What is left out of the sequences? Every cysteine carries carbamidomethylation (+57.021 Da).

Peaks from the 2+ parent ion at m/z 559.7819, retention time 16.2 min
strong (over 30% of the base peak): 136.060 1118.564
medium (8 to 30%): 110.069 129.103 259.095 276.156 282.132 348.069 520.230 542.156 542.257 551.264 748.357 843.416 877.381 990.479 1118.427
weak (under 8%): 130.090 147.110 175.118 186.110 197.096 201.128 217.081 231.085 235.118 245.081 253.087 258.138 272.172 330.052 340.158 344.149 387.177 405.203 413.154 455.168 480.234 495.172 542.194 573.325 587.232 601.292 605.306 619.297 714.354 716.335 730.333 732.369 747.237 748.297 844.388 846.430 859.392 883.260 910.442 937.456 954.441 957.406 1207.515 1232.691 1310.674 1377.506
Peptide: KIEEVDEEK
Match probability: 99%
Molecular formula: C47H79N11O20
Monoisotopic mass: 1117.5503 Da
Mass error: -0.9 ppm
Intensity explained: 45%
Bond coverage: 7 of 8
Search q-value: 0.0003
Cleavage: one end was not made by the enzyme
Marked peaks: {"y1": 147.110, "y2": 276.156, "y3": 405.203, "y4": 520.230, "y5": 619.297, "y7": 877.381, "y8": 990.479, "b6": 714.354, "b7": 843.416, "y1-H2O": 129.103, "y5-H2O": 601.292, "y6-H2O": 730.333, "b8-H2O": 954.441, "precursor-NH3^2": 551.264, "precursor": 1118.564, "internal-EVD": 344.149}

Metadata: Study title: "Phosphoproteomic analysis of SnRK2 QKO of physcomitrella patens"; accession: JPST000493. Digestion was done with trypsin. Acquisition was done on TripleTOF 5600.